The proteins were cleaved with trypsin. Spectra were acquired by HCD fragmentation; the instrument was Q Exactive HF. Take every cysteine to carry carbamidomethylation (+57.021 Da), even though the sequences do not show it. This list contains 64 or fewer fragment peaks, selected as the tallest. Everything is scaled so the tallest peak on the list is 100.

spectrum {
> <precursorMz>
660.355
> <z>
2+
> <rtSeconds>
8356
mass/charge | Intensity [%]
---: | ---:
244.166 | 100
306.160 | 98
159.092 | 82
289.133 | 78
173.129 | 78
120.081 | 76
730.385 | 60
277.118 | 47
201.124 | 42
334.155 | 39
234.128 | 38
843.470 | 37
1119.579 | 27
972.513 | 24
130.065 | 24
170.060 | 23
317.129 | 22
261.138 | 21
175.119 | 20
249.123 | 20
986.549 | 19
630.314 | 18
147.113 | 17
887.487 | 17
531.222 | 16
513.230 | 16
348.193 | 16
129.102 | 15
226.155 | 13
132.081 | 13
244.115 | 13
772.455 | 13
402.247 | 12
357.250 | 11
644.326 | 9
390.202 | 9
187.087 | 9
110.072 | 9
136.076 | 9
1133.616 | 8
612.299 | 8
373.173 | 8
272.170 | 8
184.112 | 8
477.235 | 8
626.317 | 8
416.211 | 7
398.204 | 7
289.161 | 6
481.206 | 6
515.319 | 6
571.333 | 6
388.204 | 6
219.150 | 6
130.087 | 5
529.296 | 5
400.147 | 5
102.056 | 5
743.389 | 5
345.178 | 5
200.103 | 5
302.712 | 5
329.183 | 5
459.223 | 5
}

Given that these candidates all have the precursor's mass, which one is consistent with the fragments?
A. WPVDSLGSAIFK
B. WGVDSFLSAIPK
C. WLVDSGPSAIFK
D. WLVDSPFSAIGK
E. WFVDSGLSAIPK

Which one? E, WFVDSGLSAIPK.

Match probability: 99%
Interpreted peaks:
y1 +K	147.113
y2 +P	244.166
y3 +I	357.250
y5 +SA	515.319
y8 +SGL	772.455
y9 +D	887.487
y10 +V	986.549
y11 +F	1133.616
b2 +WF	334.155
y1-H2O	129.102
y1-NH3	130.087
y2-H2O	226.155
a2	306.160
int GLSA	329.183
int SGLS	345.178
int DSGL	373.173
F immonium	120.081
W immonium	159.092
Another precursor seems to contribute: SIFEIAQELNR, 2+, precursor 660.35. Ions: y1 175.119, b2 201.124, y2 289.161, b3 348.193, y3 402.247, b4 477.235, y6 730.385, y7 843.470, y8 972.513, y9 1119.579